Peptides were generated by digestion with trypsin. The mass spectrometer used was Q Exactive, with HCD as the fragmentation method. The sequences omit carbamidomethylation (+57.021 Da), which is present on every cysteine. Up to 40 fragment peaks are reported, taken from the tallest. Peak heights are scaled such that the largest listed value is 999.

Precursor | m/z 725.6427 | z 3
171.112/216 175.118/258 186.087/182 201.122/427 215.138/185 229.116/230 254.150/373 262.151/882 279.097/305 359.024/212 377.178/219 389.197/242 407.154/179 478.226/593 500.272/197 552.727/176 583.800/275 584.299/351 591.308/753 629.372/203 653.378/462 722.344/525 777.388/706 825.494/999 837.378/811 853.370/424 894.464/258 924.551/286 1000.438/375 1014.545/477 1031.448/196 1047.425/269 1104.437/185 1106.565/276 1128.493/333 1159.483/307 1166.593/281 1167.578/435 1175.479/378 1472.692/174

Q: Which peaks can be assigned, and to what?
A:
y1 175.118
y2 262.151
y3 377.178
y4 478.226
y5 591.308
y6 722.344
y7 837.378
y8 1000.438
y10 1128.493
b9 1047.425
b10 1104.437
b10 2+ 552.727
b11 1175.479
b3-CH4SO 254.150
int. NYE 407.154

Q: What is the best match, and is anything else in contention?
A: GM(+15.99)IEHGNYEGAYDMLTDSR - 0.98

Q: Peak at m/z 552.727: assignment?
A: The ion b10 2+ accounts for m/z 552.727: the first 10 residues (GMIEHGNYEG), charge 2+.

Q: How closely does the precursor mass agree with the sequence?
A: Compared with the calculated m/z (725.6421), the error amounts to +0.8 ppm.

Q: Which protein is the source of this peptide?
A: Uncharacterized protein aq_2175 (aq_2175, O67924), residues 186 to 204.